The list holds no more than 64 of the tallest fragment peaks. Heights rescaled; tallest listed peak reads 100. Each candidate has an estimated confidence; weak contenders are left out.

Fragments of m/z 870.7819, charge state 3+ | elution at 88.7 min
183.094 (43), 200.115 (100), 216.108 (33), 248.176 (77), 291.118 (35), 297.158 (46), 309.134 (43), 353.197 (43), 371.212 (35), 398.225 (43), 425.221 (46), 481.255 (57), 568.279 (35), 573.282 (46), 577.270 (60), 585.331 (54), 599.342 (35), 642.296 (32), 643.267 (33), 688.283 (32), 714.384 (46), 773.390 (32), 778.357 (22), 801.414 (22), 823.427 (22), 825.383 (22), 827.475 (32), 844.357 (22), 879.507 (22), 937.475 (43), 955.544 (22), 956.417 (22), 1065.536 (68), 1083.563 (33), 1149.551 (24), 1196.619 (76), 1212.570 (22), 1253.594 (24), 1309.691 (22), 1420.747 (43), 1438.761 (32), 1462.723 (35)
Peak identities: 585.331 -> y_5+, 714.384 -> y_6+ +E, 827.475 -> y_7+ +I, 955.544 -> y_8+ +Q, 1083.563 -> y_9+ +Q, 1196.619 -> y_10+ +L, 1309.691 -> y_11+ +L, 1438.761 -> y_12+ +E, 1149.551 -> y_20++, 937.475 -> y_8-H2O+, 1065.536 -> y_9-H2O+, 1420.747 -> y_12-H2O+
Candidate peptides:
#1 AQLQNTVQSMAELLQQIEHSITK (confidence 0.90)
Modifications: none
Molecular formula: C111H188N32O38S
Monoisotopic mass: 2609.3483 Da
Precursor mass error: -9.4 ppm
Observed mass: 2609.324 Da

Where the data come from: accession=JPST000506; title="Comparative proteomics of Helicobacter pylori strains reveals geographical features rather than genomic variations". Sample details: organism: Helicobacter pylori. The proteins had been digested by trypsin.